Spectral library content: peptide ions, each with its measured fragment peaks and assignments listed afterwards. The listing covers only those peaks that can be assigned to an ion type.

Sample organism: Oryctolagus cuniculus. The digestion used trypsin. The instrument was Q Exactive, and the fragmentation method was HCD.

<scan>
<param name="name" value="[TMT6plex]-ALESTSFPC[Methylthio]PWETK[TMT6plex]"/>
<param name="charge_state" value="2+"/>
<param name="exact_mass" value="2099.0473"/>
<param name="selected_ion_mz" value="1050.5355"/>
<MZ>230.170 301.207 376.276 414.290 477.322 543.333 606.365 818.443 889.500 965.514 1135.546</MZ>
<rel>100 40 19 26 49 22 16 38 34 21 21</rel>
<label>"whole tag" "b1" "y1" "b2" "y2" "b3" "y3" "b6" "y5" "b7" "y7"</label>
</scan>
Confidence in the match: 99%

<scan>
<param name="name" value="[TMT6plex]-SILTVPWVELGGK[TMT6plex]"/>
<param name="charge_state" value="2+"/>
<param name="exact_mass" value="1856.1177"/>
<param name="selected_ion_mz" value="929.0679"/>
<MZ>230.170 317.200 376.274 402.290 430.285 433.298 490.318 543.370 603.398 616.420 626.407 644.416 743.484 1114.639</MZ>
<rel>84 34 30 25 51 24 46 53 43 28 30 87 51 100</rel>
<label>"whole tag" "b1" "y1" "a2" "b2" "y2" "y3" "b3" "y4" "a4" "b4-H2O" "b4" "b5" "y8"</label>
</scan>
Confidence in the match: 99%

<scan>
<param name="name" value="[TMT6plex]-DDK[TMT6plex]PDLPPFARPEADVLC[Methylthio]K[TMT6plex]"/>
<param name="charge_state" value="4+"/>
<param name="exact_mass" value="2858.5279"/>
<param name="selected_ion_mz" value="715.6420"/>
<MZ>120.081 230.170 345.197 376.277 409.244 413.166 460.224 515.284 525.271 570.991 571.826 620.351 638.356 708.375 737.423 800.774 839.118 847.467 915.988 916.493 1029.563 1149.576 1150.585</MZ>
<rel>6 53 5 9 7 5 28 100 11 7 24 5 13 12 11 7 8 6 11 16 9 7 7</rel>
<label>"immonium F" "whole tag" "b1" "y1" "b3++" "int PEAD" "b2" "b5++" "y2" "b11+++" "b6++" "b7++" "y3" "b15+++" "y4" "y17+++" "y18+++" "b11-NH3++" "y14++" "y14++ isotope" "b5" "y8" "y8 isotope"</label>
</scan>
Confidence in the match: 99%

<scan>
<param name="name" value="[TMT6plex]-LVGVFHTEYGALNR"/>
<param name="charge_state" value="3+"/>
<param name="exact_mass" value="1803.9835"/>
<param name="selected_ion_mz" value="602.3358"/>
<MZ>110.071 120.081 136.075 175.119 221.092 230.170 272.135 343.253 442.321 499.343 521.755 530.302 570.417 598.411 666.865 693.364 717.484 745.479 822.406 923.457 1042.497</MZ>
<rel>100 32 4 11 3 15 4 9 7 32 4 5 9 29 4 9 4 15 10 16 5</rel>
<label>"immonium H" "immonium F" "immonium Y" "y1" "int YG" "whole tag" "y2-NH3" "b1" "b2" "b3" "y9-H2O++" "y5" "a4" "b4" "b10++" "y6" "a5" "b5" "y7" "y8" "y9-H2O"</label>
</scan>
Confidence in the match: 99%

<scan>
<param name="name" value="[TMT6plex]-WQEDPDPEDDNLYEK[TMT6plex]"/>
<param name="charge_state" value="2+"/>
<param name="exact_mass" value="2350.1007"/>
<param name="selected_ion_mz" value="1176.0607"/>
<MZ>101.071 230.170 376.275 416.248 505.316 544.310 668.384 788.375 1000.456 1001.455 1351.649 1563.715</MZ>
<rel>10 100 12 19 13 22 11 41 24 27 19 15</rel>
<label>"immonium Q" "whole tag" "y1" "b1" "y2" "b2" "y3" "b4" "b6" "b6 isotope" "y9" "y11"</label>
</scan>
Confidence in the match: 99%